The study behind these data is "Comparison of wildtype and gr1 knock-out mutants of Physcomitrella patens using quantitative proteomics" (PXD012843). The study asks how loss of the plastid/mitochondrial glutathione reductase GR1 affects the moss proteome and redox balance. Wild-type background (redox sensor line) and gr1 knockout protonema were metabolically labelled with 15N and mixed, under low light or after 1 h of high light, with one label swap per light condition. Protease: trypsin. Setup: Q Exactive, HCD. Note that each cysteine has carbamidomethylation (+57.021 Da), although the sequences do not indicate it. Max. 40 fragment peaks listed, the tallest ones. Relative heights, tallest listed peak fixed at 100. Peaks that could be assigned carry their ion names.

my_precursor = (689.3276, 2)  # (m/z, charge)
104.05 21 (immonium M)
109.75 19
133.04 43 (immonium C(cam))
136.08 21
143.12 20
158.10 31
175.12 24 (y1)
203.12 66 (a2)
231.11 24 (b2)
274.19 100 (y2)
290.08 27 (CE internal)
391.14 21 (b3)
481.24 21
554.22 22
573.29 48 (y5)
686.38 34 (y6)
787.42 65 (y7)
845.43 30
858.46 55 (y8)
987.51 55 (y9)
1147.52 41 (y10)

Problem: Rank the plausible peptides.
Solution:
1) MVCEATLSPDVR	almost certain, 99%

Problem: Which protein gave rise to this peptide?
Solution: Importin N-terminal domain-containing protein (LOC112288695, A9TV49), residues 227 to 238.

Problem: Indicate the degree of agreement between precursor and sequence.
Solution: The m/z calculates to 689.3287, so the error is -1.6 ppm.